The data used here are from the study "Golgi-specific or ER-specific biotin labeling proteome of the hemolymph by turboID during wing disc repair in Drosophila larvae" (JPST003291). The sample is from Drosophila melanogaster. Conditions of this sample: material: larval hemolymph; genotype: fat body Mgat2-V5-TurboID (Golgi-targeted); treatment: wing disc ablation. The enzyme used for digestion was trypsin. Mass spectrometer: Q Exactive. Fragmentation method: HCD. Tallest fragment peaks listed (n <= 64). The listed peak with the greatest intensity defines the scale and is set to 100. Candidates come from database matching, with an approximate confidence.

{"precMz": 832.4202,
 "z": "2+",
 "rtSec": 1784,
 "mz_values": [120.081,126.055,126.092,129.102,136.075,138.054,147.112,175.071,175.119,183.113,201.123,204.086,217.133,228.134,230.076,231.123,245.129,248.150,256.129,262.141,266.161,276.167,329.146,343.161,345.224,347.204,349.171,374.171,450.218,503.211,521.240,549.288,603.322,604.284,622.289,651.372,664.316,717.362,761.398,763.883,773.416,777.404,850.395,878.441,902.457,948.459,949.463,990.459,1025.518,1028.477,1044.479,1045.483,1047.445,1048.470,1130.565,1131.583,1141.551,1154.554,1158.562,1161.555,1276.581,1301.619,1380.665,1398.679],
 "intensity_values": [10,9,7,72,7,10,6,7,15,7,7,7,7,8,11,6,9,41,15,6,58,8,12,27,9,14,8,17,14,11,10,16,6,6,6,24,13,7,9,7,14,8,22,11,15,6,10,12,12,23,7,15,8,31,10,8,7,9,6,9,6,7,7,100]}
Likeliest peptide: HKPFEFTLDVTSDK
P(correct): 0.99
Precursor error: +0.3 ppm
Backbone bonds with an ion: 13 of 13
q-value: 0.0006
Protein: Larval serum protein 2 (Lsp2, Q24388)
Position in protein: 504-517
Measured neutral mass: 1662.826 Da
Specificity: one end was not made by the enzyme
Residues the ladder does not order: none
Ion assignments: 147.112 y1; 262.141 y2; 349.171 y3; 450.218 y4; 549.288 y5; 664.316 y6; 777.404 y7; 878.441 y8; 1025.518 y9; 1154.554 y10; 1301.619 y11; 1398.679 y12; 763.883 y13^2; 266.161 b2; 129.102 y1-18; 1380.665 y12-18; 248.150 b2-18; 622.289 b5-17; 374.171 internal-PFE; 521.240 internal-PFEF; 120.081 immonium F